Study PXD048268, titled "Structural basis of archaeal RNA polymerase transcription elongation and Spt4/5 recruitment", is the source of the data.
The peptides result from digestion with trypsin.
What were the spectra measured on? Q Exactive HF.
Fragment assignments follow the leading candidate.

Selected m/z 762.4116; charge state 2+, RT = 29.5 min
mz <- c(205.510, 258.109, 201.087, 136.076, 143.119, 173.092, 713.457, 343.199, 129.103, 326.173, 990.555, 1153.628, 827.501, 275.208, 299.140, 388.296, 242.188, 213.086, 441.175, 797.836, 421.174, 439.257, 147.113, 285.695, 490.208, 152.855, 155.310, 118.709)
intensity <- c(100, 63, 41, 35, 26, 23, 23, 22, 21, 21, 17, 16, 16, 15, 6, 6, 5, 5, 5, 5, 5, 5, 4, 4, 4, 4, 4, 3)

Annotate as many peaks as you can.
y1	147.113
y2	275.208
y3	388.296
y6	713.457
y7	827.501
y8	990.555
y9	1153.628
b2	201.087
b3	258.109
y1-18	129.103
a2	173.092
internal PD	213.086
internal IK	242.188
internal PDI	326.173
internal PDII	439.257
internal YYN	441.175
Y immonium	136.076

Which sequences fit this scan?
AEGIYYNPDIIKK
Confidence: 99%

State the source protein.
Pyrolysin (pls, P72186), residues 609 to 621.

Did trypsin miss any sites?
Missed after K12; count 1.